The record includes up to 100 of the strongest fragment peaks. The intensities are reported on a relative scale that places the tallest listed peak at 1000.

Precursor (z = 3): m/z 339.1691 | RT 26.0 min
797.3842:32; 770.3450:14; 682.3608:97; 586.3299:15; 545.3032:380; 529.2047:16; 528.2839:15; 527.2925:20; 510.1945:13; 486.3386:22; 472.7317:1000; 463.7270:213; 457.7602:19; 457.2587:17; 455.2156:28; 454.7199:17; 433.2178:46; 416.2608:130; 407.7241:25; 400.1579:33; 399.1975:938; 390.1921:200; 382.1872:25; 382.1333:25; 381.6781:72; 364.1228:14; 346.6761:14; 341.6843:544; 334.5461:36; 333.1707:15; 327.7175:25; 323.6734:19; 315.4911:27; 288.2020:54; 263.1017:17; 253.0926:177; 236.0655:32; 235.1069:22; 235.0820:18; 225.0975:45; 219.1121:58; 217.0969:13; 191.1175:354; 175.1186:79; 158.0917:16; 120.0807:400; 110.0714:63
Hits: {"AFDHEQLR": "99%"}
Mods: none; Elemental formula: C44H66N14O14; Precursor mass error: -2.8 ppm; Share of listed intensity explained: 91%; Measured neutral mass: 1014.485 Da; Order not shown by the fragments: none
Fragment ions:
ion	m/z
y1	175.1186
y2	288.2020
y3	416.2608
y4	545.3032
y5	682.3608
y5++	341.6843
y6	797.3842
y6++	399.1975
y7++	472.7317
y7+++	315.4911
b2	219.1121
y1-NH3	158.0917
y4-H2O	527.2925
y6-H2O++	390.1921
y7-H2O++	463.7270
a2	191.1175
int DH-CO	225.0975
int FD-CO	235.1069
int DH	253.0926
int FD	263.1017
int DHE-H2O	364.1228
int DHE	382.1333
int FDH	400.1579
int DHEQ	510.1945
int FDHE	529.2047
imm. H	110.0714
imm. F	120.0807

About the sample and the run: In terms of species, the sample is from Homo sapiens. The proteins underwent trypsin digestion. MS2 fragmentation method: HCD.